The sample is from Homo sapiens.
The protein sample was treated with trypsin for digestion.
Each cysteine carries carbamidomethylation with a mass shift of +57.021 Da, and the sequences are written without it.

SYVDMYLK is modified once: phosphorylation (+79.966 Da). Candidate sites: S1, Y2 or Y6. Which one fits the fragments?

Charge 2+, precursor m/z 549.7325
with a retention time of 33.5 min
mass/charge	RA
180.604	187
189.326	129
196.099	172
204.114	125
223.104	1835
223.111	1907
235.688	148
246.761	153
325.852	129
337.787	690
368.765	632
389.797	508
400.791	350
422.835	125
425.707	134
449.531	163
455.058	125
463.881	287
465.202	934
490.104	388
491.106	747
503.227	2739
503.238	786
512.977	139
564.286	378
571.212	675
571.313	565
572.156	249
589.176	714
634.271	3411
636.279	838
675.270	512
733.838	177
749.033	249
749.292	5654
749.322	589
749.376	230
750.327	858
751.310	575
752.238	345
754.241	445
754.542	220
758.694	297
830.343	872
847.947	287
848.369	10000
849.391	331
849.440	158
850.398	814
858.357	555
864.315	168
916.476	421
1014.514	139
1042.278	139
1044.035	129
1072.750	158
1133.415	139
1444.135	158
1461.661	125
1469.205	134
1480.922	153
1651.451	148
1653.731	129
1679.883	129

The residue carrying it is Y6: SYVDMY[Phospho]LK. Ion(s) y(4) at 634.271, y(5) at 749.292 and y(6) at 848.369: match for Y6, no match for Y2. Checked against y(4) at 634.271, y(5) at 749.292 and y(6) at 848.369: Y6 fits, no fit for S1.

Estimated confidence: very strong
Annotation: 223.111 = a(2), 465.202 = b(4), 490.104 = int(DMY[Phospho]), 503.227 = y(3), 589.176 = int(VDMY[Phospho]), 634.271 = y(4), 749.292 = y(5), 848.369 = y(6)